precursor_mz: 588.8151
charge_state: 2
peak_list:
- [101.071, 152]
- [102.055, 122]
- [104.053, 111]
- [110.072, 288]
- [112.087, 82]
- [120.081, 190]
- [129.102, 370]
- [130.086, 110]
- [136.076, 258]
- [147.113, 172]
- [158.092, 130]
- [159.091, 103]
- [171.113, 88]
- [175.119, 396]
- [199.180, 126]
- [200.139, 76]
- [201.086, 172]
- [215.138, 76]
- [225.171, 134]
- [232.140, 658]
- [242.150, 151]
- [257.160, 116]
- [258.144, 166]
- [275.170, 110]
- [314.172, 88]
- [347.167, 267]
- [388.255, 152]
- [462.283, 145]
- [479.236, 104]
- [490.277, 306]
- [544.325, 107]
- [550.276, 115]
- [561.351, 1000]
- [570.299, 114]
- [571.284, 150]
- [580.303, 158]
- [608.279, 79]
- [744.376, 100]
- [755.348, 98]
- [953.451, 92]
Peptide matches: {"RLYPQWTGR": "probable"}
PTMs: none; Formula: C54H81N17O13; Calculated monoisotopic mass: 1175.6200 Da; Precursor mass error: -3.7 ppm; Intensity explained: 27%; Backbone bonds with an ion: 3 of 8; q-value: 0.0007; Source protein: Phosphatidylinositol transporter (NCU07320, Q7SA42); Protein positions: 108-116; Organism: Neurospora crassa; Stretches of unproven order: R1-Y3, P4-T7
Peak annotations:
m/z 232.140: y2
m/z 175.119: y1
m/z 136.076: imm. Y
m/z 580.303: precursor-NH3++
m/z 101.071: imm. Q
m/z 158.092: y1-NH3
m/z 159.091: imm. W
m/z 744.376: y6
m/z 112.087: imm. R-NH3

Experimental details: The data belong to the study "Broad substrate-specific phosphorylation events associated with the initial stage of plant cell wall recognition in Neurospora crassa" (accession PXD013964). Species: Neurospora crassa. The sample: strain: FGSC 2489; genotype: wild type; medium: Vogel's salts, pre-grown on 2% sucrose; treatment: glucomannodextrins; dose: 2 mM; time: 2 minute. Protease: trypsin. The instrument used was Q Exactive.